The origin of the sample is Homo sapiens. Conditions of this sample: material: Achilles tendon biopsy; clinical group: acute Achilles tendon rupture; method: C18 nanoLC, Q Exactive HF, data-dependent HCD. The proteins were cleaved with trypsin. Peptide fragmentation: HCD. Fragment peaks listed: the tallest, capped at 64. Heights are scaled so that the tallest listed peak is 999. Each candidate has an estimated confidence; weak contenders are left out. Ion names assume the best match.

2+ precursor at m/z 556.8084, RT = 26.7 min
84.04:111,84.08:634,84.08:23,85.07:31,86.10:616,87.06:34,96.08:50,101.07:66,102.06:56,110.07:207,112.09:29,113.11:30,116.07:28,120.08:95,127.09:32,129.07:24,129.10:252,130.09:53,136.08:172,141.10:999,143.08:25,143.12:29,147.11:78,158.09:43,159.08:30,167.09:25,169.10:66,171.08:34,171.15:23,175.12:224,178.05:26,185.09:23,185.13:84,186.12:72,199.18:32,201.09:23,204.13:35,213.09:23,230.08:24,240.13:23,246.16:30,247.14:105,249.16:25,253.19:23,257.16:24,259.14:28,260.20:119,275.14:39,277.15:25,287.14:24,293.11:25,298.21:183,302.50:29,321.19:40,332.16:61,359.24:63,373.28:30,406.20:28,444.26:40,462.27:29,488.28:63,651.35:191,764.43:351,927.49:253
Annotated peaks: 175.12 -> y1 +R, 246.16 -> y2 +A, 359.24 -> y3 +I, 488.28 -> y4 +E, 651.35 -> y5 +Y, 764.43 -> y6 +L, 927.49 -> y7 +Y, 186.12 -> b1 +[+57.0215]-K, 462.27 -> b3 +YL, 158.09 -> y1-NH3, 332.16 -> b2-NH3, 444.26 -> b3-H2O, 321.19 -> a2, 406.20 -> LYE internal, 84.04 -> imm(E-H2O), 84.08 -> imm(K-NH3), 86.10 -> imm(L/I), 102.06 -> imm(E), 112.09 -> imm(R-NH3), 136.08 -> imm(Y)
Match: [+57.0215]-KYLYEIAR, possible; else K[+57.0215]YLYEIAR, unlikely
The fragments leave the site open.
Observed mass: 1111.602 Da